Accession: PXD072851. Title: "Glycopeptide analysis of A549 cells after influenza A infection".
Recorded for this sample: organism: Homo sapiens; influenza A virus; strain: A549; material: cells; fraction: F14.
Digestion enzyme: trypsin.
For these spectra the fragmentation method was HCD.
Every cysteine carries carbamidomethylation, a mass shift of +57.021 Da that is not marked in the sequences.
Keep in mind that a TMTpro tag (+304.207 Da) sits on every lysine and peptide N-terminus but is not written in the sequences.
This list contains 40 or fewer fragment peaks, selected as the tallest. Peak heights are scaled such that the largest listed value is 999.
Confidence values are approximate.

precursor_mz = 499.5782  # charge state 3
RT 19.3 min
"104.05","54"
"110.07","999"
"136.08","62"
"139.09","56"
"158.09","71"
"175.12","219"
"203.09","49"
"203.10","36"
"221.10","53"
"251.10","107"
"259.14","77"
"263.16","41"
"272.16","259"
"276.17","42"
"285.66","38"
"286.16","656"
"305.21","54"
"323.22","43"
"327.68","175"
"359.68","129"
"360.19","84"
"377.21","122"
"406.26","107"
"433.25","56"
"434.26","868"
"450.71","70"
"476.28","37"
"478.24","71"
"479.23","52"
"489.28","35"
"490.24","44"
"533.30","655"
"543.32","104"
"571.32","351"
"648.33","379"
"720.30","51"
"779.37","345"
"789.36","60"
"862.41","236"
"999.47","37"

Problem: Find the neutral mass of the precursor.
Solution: 1495.713 Da, i.e. (m/z − 1.00728) × 3.

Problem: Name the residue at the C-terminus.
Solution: The residue is arginine (R).

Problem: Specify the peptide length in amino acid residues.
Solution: Its length is 10 residues.

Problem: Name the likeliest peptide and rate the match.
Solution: EHM(+15.99)MDGVTTR
Conf.: secure
Other contenders: none

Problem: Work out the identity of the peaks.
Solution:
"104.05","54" immonium M
"110.07","999" immonium H
"136.08","62" n/a
"139.09","56" n/a
"158.09","71" y1-NH3
"175.12","219" y1
"203.09","49" n/a
"203.10","36" int TT
"221.10","53" n/a
"251.10","107" n/a
"259.14","77" y2-NH3
"263.16","41" n/a
"272.16","259" n/a
"276.17","42" y2
"285.66","38" n/a
"286.16","656" b2(2+)
"305.21","54" whole tag
"323.22","43" n/a
"327.68","175" n/a
"359.68","129" b3(2+)
"360.19","84" y3-NH3
"377.21","122" y3
"406.26","107" a1
"433.25","56" n/a
"434.26","868" b1
"450.71","70" n/a
"476.28","37" y4
"478.24","71" precursor-CH4SO(3+)
"479.23","52" n/a
"489.28","35" n/a
"490.24","44" n/a
"533.30","655" y5
"543.32","104" a2
"571.32","351" b2
"648.33","379" y6
"720.30","51" n/a
"779.37","345" y7
"789.36","60" n/a
"862.41","236" y8-CH4SO
"999.47","37" y9-CH4SO

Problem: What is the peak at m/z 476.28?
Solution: Identity of m/z 476.28: y4 - the last 4 residues (VTTR), charge 1+.

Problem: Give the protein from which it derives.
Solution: Protein kinase C alpha type (PRKCA, P17252, Homo sapiens), residues 487 to 496.

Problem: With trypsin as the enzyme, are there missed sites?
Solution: Zero missed sites.